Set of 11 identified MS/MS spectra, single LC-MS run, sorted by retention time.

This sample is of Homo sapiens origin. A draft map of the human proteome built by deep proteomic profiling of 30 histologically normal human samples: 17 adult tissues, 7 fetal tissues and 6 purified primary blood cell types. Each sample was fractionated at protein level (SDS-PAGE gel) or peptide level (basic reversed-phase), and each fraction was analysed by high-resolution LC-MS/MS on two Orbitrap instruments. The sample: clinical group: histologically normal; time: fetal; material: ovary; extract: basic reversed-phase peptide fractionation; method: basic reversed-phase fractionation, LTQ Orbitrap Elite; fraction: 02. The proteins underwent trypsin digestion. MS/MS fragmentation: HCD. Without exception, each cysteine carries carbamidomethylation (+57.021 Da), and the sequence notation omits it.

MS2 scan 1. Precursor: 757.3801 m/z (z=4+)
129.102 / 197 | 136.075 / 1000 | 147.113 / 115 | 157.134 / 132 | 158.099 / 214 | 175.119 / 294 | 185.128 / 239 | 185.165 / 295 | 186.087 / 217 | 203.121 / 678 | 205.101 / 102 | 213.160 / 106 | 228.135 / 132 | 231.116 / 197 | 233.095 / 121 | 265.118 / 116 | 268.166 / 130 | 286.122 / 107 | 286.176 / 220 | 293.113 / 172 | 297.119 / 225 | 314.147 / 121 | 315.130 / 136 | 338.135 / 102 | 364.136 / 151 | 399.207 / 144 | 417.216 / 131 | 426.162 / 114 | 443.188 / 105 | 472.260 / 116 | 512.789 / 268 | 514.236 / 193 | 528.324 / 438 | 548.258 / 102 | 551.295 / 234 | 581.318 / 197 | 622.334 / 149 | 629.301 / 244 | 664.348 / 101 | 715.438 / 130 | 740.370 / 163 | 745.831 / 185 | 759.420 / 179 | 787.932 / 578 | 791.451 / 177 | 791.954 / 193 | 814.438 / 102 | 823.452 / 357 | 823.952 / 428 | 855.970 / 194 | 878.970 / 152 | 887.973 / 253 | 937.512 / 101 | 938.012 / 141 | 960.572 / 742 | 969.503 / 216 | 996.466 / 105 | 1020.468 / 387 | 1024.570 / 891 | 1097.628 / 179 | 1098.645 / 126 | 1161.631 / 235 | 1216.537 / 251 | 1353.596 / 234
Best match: LATMMVQGQEYEAGGSVIHPLNLHM[+15.9949]KR, very strong
Protein match: Prenylcysteine oxidase 1 (PCYOX1, Q9UHG3); Position in protein: 75-101; Order not fixed by the main ion series: L1-A2, V6-E10, G15-I18, P20-L21, N22-K26
Annotation:
136.075  immonium Y
157.134  a2+
175.119  y1+
185.128  b2+
186.087  int. AGG
268.166  b3-H2O+
286.176  b3+
297.119  int. GQE-H2O
314.147  int. QGQ
315.130  int. GQE
364.136  int. TMM
399.207  b4-H2O+
417.216  b4+
443.188  int. QGQE
512.789  y8++
548.258  b5+
581.318  y9++
759.420  y13++
787.932  y14++
791.451  y15-CH4SO++
791.954  y15-CH4SO++ isotope
814.438  y6+
823.452  y15++
823.952  y15++ isotope
855.970  y16-CH4SO++
878.970  y16-H2O++
887.973  y16++
960.572  y8-CH4SO+
969.503  y17++
1024.570  y8+
1097.628  y9-CH4SO+
1161.631  y9+

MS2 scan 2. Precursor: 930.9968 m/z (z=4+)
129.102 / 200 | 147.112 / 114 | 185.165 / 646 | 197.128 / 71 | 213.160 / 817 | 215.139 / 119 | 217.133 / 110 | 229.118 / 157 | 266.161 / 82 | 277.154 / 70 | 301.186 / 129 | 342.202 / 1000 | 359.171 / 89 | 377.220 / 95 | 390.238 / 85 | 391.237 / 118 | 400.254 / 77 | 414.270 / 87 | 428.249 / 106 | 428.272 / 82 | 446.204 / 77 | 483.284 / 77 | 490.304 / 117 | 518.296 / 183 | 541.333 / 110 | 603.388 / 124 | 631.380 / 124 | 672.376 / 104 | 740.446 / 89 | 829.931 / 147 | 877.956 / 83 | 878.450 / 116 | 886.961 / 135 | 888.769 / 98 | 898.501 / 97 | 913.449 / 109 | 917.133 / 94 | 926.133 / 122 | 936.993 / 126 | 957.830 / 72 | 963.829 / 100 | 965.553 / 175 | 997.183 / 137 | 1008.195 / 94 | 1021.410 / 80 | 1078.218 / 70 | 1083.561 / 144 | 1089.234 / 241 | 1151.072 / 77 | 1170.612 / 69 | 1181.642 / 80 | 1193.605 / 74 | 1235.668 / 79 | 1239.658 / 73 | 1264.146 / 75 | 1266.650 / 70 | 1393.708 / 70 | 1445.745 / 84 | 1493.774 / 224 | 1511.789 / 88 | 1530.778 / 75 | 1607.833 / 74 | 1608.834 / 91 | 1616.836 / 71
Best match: IVEIPFNSTNKYQLSIHKNPNTSEPQHLLVMK at M+1, strong
Protein match: Sodium/potassium-transporting ATPase subunit alpha-1 (ATP1A1, P05023); Position in protein: 477-508; Order not fixed by the main ion series: I1-V2, P5-I16, H17-K18, P20-T22, S23-E24, P25-Q26, V30-M31
Annotation:
129.102  y1-H2O+
147.112  y1+
185.165  a2+
213.160  b2+
229.118  int. VE
266.161  int. HK
342.202  b3+
359.171  int. PFN
377.220  y3+
446.204  int. PFNS
483.284  y8++
490.304  y4+
603.388  y5+
740.446  y6+
936.993  y16++
965.553  y8+
1089.234  y28+++
1181.642  y10+
1445.745  y25-NH3++
1493.774  y13+
1607.833  y14+
1608.834  y14+ isotope

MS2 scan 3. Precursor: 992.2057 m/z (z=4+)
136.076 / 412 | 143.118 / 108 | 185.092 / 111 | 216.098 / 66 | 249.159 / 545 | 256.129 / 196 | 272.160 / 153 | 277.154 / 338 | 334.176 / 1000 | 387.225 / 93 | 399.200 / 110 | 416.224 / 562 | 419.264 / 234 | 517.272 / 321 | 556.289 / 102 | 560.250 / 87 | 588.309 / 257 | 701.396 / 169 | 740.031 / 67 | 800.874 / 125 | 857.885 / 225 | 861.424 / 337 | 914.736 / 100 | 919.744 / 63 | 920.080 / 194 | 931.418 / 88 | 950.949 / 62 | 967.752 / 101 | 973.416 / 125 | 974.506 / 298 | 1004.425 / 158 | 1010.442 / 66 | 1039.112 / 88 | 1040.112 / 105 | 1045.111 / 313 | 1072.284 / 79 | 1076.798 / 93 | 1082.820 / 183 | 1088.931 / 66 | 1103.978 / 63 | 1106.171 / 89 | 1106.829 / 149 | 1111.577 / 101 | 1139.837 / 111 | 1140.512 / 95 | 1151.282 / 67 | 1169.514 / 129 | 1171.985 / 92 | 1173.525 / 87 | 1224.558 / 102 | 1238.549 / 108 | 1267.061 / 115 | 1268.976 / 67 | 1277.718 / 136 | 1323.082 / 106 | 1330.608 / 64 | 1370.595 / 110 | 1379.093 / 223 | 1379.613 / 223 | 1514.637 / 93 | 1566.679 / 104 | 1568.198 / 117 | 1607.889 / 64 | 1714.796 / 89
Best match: LYGITTALSQCPQGHNYCSVNNGGCTHLCLATPGSR at M+1, strong
Protein match: Nidogen-1 (NID1, P14543); Position in protein: 1195-1230; Order not fixed by the main ion series: L1-Y2, A7-L8, S9-C11, P12-H15, N16-C18, S19-V20, N22-T26, P33-R36
Annotation:
136.076  immonium Y
216.098  int. SQ
249.159  a2+
256.129  int. TPG
272.160  int. GIT
277.154  b2+
334.176  b3+
387.225  int. ITTA
399.200  y4-NH3+
416.224  y4+
517.272  y5+
556.289  y10++
588.309  y6+
701.396  y7+
800.874  y15++
857.885  y16++
861.424  y8+
919.744  y25+++
920.080  y25+++ isotope
950.949  y18++
974.506  y9+
1103.978  y20-NH3++
1106.171  y30+++
1111.577  y10+
1139.837  y31+++
1169.514  y21++
1173.525  y32+++
1370.595  y25-NH3++
1379.093  y25++
1514.637  y27-NH3++
1566.679  y28++
1714.796  y16+

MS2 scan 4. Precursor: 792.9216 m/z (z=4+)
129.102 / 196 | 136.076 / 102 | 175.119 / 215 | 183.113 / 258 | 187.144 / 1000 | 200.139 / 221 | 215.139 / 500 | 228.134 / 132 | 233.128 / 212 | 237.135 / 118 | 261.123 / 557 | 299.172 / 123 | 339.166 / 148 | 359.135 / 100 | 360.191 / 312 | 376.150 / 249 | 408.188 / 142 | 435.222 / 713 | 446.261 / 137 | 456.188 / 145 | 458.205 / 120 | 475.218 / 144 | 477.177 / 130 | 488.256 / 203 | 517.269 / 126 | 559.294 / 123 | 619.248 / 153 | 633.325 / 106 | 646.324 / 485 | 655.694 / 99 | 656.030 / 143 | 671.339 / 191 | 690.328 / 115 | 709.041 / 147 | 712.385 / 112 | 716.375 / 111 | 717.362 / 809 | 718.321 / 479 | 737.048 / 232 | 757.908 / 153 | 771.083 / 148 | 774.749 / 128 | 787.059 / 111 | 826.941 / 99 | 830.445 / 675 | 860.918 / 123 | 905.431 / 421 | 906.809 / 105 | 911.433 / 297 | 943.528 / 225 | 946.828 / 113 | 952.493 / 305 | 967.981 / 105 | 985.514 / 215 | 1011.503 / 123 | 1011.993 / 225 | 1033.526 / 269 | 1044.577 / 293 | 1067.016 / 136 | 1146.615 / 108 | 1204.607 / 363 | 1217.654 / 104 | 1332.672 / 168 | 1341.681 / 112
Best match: TIVHESERLEALKHALHCTILASAGQQR, very strong
Protein match: COP9 signalosome complex subunit 4 (COPS4, Q9BT78); Position in protein: 215-242; Order not fixed by the main ion series: T1-I2, V3-H4, E5-A11, L12-L16, G25-Q27
Annotation:
175.119  y1+
187.144  a2+
215.139  b2+
237.135  int. VH
488.256  y4+
559.294  y5+
633.325  b11++
646.324  y6+
655.694  b17+++
656.030  b17+++ isotope
671.339  y12++
709.041  b18+++
717.362  y7+
830.445  y8+
906.809  y24+++
943.528  y9+
985.514  y26+++
1044.577  y10+
1204.607  y11+
1217.654  b21-H2O++

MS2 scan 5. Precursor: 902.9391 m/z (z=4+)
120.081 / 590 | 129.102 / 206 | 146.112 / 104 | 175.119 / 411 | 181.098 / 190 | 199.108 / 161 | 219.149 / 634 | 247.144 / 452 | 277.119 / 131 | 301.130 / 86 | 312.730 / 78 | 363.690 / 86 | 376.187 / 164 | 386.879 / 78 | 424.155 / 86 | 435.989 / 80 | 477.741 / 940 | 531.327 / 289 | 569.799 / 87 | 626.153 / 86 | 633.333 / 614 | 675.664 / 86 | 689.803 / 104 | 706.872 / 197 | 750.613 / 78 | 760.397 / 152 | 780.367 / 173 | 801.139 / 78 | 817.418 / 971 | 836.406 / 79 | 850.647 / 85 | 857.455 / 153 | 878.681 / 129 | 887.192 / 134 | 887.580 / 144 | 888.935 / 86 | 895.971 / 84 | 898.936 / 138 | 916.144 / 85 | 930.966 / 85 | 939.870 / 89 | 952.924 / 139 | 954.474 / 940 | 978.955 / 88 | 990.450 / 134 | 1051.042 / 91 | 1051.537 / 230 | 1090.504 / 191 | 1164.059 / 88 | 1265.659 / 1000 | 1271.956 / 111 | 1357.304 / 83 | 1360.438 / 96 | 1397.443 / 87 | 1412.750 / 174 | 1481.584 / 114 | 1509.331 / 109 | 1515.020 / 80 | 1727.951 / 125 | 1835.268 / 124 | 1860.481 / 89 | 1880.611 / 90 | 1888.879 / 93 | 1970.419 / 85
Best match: VFEM[+15.9949]SQDKNLYHNLCTSLFPTIHGNDEVKR, strong
Protein match: DNA replication licensing factor MCM6 (MCM6, Q14566); Position in protein: 337-366; Order not fixed by the main ion series: V1-F2, M4-H12, N13-C15, T16-L18, P20-I22, N25-D26, E27-K29
Annotation:
120.081  immonium F
175.119  y1+
181.098  int. PT-H2O
199.108  int. PT
219.149  a2+
247.144  b2+
277.119  int. FE
301.130  int. YH
376.187  b3+
424.155  int. FEM[+15.9949]
477.741  y8++
531.327  y4+
633.333  y11++
706.872  y12++
760.397  y6+
817.418  y7+
857.455  y15++
954.474  y8+
990.450  b16-NH3++
1051.042  y18++
1090.504  b18-NH3++
1265.659  y11+
1412.750  y12+

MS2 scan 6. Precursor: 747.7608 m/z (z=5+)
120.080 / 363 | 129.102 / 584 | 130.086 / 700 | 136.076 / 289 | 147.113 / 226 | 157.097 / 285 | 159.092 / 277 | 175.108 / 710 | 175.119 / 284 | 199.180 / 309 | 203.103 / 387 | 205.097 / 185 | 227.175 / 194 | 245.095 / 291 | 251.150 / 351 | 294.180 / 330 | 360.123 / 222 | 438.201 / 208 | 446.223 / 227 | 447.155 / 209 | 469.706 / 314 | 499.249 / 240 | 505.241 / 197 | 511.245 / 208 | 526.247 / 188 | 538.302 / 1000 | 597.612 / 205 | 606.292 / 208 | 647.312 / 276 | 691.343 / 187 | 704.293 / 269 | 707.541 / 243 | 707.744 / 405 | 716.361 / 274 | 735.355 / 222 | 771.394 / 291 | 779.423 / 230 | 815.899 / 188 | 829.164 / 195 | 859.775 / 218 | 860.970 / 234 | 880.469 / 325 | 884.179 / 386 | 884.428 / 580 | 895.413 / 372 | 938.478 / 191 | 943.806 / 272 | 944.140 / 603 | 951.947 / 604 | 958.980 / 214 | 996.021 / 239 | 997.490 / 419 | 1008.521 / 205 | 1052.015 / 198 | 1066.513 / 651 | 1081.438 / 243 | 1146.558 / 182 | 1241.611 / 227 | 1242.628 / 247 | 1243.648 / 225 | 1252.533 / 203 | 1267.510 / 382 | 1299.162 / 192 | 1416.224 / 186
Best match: TTPM[+15.9949]DSTGVPHILEHTVLCGSQKYPCRDPFFK, strong
Protein match: Presequence protease, mitochondrial (PITRM1, Q5JRX3); Position in protein: 94-125; Order not fixed by the main ion series: P3-V9, P10-I12, L13-H15, T16-V17, C19-Y24, P25-D28, P29-F30
Annotation:
120.080  immonium F
129.102  y1-H2O+
130.086  y1-NH3+
136.076  immonium Y
147.113  y1+
175.108  a2+
203.103  b2+
294.180  y2+
360.123  int. PM[+15.9949]D
447.155  int. PM[+15.9949]DS
538.302  y4+
606.292  y9-H2O++
895.413  y14++
943.806  y23+++
944.140  y23+++ isotope
951.947  y15++
1052.015  y17++
1066.513  y8+
1241.611  y20++

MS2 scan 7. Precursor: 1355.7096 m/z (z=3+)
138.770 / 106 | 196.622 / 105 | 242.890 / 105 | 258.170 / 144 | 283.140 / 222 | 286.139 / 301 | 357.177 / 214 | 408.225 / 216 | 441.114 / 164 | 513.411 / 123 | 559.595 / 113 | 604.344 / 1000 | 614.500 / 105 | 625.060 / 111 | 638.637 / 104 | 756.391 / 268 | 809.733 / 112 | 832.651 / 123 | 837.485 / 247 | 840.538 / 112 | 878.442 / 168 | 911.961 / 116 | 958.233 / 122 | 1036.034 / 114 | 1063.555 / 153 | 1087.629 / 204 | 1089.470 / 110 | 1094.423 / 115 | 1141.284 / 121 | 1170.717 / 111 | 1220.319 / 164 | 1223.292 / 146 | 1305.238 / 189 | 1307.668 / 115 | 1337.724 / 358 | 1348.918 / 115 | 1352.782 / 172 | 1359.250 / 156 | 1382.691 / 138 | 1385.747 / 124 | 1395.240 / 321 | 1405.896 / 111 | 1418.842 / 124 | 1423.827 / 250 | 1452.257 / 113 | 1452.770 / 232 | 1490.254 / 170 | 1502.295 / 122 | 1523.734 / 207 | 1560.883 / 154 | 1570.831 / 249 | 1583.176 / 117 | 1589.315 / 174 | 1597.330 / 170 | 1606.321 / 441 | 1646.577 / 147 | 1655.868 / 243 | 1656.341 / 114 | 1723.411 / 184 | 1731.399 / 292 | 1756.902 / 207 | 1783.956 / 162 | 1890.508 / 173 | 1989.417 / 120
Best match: VADALTNAVAHVDDMPNALSALSDLHAHKLRVDPVNFK, strong
Protein match: Hemoglobin subunit alpha (HBA1, P69905); Position in protein: 63-100; Order not fixed by the main ion series: V1-D3, L5-A8, V9-H11, D13-M15, P16-D24, H28-K29, L30-D33, P34-V35, N36-K38
Annotation:
283.140  int. PNA
286.139  b3+
357.177  b4+
408.225  y3+
604.344  y5+
756.391  b8+
837.485  y14++
1063.555  b11+
1087.629  y9+
1352.782  y11+
1385.747  y25-H2O++
1423.827  y12+
1452.257  y26++
1452.770  y26++ isotope
1523.734  b15+
1560.883  y13+
1597.330  y29-NH3++
1731.399  b33++
1890.508  y35++

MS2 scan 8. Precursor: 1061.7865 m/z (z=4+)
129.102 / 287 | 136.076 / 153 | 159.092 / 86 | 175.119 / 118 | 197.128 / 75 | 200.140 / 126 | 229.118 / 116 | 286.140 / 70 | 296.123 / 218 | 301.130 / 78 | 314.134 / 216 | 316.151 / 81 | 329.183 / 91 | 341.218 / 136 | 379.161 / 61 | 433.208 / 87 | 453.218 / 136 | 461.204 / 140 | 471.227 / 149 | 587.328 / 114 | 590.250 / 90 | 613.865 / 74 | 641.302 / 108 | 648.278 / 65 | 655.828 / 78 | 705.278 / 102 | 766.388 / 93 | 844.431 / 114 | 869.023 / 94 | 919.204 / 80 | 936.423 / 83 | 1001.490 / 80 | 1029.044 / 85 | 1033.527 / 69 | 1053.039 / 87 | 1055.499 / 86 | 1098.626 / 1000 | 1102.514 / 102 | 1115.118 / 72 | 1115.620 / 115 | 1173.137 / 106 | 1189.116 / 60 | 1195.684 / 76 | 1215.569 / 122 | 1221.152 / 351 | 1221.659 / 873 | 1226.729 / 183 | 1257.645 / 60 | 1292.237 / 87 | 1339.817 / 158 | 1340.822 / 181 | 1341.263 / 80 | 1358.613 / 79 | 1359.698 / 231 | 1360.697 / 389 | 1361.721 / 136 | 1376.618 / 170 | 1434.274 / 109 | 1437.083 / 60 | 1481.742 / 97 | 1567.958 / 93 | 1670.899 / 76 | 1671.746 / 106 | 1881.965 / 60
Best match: IDSYQEPFTHSAPESIPDTFEDAVNILKPSTIIGVAGAGR at M+1, strong
Protein match: NAD-dependent malic enzyme, mitochondrial (ME2, P23368); Position in protein: 358-397; Order not fixed by the main ion series: I1-D2, Y4-A12, P13-I16, P17-D18, T19-D22, A23-I26, P29-I33, G34-G39
Annotation:
136.076  immonium Y
175.119  y1+
229.118  b2+
286.140  int. DAV
296.123  int. PES-H2O
314.134  int. PES
316.151  b3+
341.218  int. NIL
379.161  int. SYQ
461.204  b4-H2O+
587.328  y7+
590.250  b5-NH3+
613.865  y13++
641.302  int. PFTHSA
705.278  int. PDTFED
869.023  y18++
1098.626  y12+
1115.118  y22++
1115.620  y22++ isotope
1221.152  y24++
1221.659  y24++ isotope
1226.729  y13+
1339.817  y14+
1340.822  y14+ isotope
1358.613  b12-H2O+
1376.618  b12+
1434.274  y28++
1671.746  b15-H2O+

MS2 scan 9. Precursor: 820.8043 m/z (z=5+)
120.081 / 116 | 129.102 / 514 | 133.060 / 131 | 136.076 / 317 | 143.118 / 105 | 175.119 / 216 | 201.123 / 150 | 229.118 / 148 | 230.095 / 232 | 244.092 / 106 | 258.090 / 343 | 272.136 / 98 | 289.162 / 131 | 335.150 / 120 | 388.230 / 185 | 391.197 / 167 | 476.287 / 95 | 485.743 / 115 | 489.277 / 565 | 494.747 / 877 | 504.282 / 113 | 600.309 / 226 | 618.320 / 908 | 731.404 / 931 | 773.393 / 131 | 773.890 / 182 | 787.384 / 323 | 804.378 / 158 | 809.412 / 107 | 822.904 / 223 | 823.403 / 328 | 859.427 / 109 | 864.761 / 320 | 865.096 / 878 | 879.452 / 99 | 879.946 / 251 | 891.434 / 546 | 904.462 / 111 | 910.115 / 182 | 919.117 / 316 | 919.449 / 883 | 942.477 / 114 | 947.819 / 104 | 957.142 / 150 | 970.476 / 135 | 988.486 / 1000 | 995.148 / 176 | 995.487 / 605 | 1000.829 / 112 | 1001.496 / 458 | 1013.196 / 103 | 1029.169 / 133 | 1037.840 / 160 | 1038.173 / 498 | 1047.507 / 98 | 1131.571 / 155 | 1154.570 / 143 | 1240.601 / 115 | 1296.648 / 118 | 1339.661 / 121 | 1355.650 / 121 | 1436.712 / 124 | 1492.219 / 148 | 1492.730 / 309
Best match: KFDLGQDVIDFTGHALALYRTDDYLDQPCLETVNR at M+1, strong
Protein match: Rab GDP dissociation inhibitor alpha (GDI1, P31150); Position in protein: 174-208; Order not fixed by the main ion series: K1-D3, G5-D10, F11-G13, A17-D23, L25-D26
Annotation:
120.081  immonium F
136.076  immonium Y
175.119  y1+
201.123  int. TV
229.118  int. DL
230.095  int. PC-CO
244.092  int. QD
258.090  int. PC
272.136  y2-NH3+
289.162  y2+
388.230  y3+
391.197  b3+
476.287  a4+
485.743  y8-H2O++
489.277  y4+
494.747  y8++
504.282  b4+
600.309  y5-H2O+
618.320  y5+
731.404  y6+
787.384  b14++
822.904  b15++
823.403  b15++ isotope
864.761  b23+++
865.096  b23+++ isotope
879.452  b16++
879.946  b16++ isotope
891.434  y7+
919.117  b24+++
919.449  b24+++ isotope
970.476  y8-H2O+
988.486  y8+
995.148  b26+++
995.487  b26+++ isotope
1037.840  b27+++
1038.173  b27+++ isotope
1131.571  b10+
1296.648  b23++
1436.712  b13+
1492.219  b26++
1492.730  b26++ isotope

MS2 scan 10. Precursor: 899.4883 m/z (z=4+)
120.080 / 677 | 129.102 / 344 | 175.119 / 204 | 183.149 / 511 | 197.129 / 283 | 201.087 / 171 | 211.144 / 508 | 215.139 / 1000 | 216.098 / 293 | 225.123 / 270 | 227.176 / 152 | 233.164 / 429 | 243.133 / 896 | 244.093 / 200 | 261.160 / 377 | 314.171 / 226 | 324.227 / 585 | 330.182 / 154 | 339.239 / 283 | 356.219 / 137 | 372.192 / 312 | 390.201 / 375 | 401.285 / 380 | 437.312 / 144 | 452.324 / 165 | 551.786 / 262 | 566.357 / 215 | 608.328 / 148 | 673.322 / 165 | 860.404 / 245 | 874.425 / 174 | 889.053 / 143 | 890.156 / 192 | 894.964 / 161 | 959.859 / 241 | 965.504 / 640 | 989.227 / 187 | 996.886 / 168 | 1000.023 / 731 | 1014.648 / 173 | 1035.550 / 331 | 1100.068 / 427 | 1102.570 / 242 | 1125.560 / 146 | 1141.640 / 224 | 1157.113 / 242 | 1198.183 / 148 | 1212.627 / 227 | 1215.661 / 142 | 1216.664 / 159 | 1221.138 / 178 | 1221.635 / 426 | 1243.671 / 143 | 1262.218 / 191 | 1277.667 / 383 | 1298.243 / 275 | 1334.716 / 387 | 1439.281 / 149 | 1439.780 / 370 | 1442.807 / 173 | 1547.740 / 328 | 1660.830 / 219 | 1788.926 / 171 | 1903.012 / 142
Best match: EIFLSQPILLELEAPLKICGDIHGQYTDLLR, very strong
Protein match: Serine/threonine-protein phosphatase PP1-beta catalytic subunit (PPP1CB, P62140); Position in protein: 43-73; Order not fixed by the main ion series: E1-I2, L4-Q6, P7-L9, E11-L12, P15-L16, C19-D21, G24-D28
Annotation:
120.080  immonium F
175.119  y1+
183.149  int. PI-CO
201.087  int. EA
211.144  int. PI
215.139  a2+
216.098  int. SQ
225.123  b2-H2O+
227.176  int. IL
233.164  int. IF-CO
243.133  b2+
261.160  int. IF
314.171  int. LEA
324.227  int. PIL
339.239  int. PLK
356.219  int. LLE
372.192  b3-H2O+
390.201  b3+
401.285  y3+
437.312  int. PILL
452.324  int. PLKI
551.786  y9++
566.357  int. PILLE
608.328  y10++
894.964  y15++
959.859  y25+++
965.504  y8+
1000.023  y17++
1035.550  y18++
1100.068  y19++
1102.570  y9+
1212.627  y21-NH3++
1215.661  y10+
1216.664  y10+ isotope
1221.138  y21++
1221.635  y21++ isotope
1277.667  y22++
1439.281  y25++
1439.780  y25++ isotope
1547.740  y13+
1660.830  y14+
1788.926  y15+

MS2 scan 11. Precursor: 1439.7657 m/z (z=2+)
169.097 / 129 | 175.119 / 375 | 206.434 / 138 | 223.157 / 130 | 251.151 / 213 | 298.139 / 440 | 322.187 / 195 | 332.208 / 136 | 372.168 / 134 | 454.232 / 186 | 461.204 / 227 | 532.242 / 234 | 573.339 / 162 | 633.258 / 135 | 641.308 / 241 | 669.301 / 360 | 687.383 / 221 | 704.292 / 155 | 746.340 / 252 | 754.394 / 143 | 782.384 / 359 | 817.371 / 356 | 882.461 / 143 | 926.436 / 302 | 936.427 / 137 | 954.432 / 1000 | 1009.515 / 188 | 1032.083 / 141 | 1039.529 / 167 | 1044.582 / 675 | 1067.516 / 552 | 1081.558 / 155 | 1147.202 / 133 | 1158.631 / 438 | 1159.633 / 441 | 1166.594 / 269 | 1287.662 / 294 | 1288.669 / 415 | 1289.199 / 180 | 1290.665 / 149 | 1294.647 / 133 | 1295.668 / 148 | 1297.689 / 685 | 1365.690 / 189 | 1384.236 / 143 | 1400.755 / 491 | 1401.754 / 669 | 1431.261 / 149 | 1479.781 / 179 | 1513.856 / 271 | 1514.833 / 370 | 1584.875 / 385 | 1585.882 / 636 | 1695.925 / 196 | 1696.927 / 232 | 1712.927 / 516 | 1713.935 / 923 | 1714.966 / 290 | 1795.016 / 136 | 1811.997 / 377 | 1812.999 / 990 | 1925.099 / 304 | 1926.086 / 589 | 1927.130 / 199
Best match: LGDPAEYAHLVQAIIENPFLNGEVIR, very strong
Protein match: 3-hydroxyacyl-CoA dehydrogenase type-2 (HSD17B10, Q99714); Position in protein: 227-252; Order not fixed by the main ion series: L1-A5, E6-Y7, P18-L20, G22-I25
Annotation:
169.097  int. PA
175.119  y1+
223.157  int. HL-CO
251.151  int. HL
298.139  int. PAE
322.187  int. AHL
372.168  int. YAH
454.232  b5+
461.204  int. PAEY
532.242  int. PAEYA
573.339  y5+
669.301  int. PAEYAH
687.383  y6+
746.340  b7+
817.371  b8+
926.436  a9+
936.427  b9-H2O+
954.432  b9+
1039.529  a10+
1044.582  y9+
1067.516  b10+
1158.631  y10+
1159.633  y10+ isotope
1166.594  b11+
1287.662  y11+
1288.669  y23-NH3++
1294.647  b12+
1365.690  b13+
1400.755  y12+
1401.754  y12+ isotope
1431.261  p-NH3++
1513.856  y13+
1584.875  y14+
1585.882  y14+ isotope
1695.925  y15-NH3+
1696.927  y15-NH3+ isotope
1712.927  y15+
1713.935  y15+ isotope
1811.997  y16+
1925.099  y17+
1926.086  y17+ isotope